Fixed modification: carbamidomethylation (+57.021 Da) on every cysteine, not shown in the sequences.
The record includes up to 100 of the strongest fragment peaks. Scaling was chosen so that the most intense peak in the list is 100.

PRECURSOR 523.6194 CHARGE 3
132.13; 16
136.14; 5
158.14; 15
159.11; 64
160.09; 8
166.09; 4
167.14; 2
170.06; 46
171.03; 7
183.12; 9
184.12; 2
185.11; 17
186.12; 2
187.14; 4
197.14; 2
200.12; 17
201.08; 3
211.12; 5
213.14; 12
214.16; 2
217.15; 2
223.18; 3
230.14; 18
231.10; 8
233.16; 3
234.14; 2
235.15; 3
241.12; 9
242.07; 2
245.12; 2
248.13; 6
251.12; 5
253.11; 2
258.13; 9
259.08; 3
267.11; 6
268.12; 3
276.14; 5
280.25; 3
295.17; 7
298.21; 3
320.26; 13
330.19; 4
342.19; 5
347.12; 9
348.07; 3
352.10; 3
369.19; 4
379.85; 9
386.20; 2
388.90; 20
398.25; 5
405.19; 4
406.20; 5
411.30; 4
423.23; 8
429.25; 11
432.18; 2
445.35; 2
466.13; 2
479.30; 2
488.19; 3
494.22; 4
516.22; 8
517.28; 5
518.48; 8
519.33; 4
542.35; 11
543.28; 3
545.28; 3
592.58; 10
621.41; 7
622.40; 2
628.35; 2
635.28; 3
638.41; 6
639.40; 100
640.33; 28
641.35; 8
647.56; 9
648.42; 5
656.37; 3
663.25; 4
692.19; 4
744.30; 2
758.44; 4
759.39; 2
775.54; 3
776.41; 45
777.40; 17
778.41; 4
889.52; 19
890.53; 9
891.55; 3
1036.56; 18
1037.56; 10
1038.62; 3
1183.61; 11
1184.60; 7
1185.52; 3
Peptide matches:
1. WAQFFIHPLMIR(+10): 99%
Modified residues: a heavy SILAC label on R12
Monoisotopic mass: 1567.8361 Da
Backbone bonds with an ion: 10 of 11
Protein: Nardilysin (NRDC, O43847)
Location: 290-301
Observed mass: 1567.836 Da
Annotated peaks: imm(W) 159.11, y(1) 185.11, a(2) 230.14, b(2)-NH3 241.12, b(2) 258.13, y(2) 298.21, y(5)^2 320.26, b(3) 386.20, y(6)^2 388.90, y(3) 429.25, y(7)^2 445.35, b(4)-NH3 516.22, y(4) 542.35, y(4) M+1 543.28, y(9)^2 592.58, y(5)-H2O 621.41, y(5) 639.40, y(5) M+1 640.33, y(10)^2 656.37, b(5)-NH3 663.25, y(6) 776.41, y(6) M+1 777.40, y(7) 889.52, y(7) M+1 890.53, y(8) 1036.56, y(8) M+1 1037.56, y(9) 1183.61, y(9) M+1 1184.60

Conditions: The sample is from Homo sapiens. Spectra from Orbitrap Fusion. Expect fragment mass errors of up to 0.5 m/z.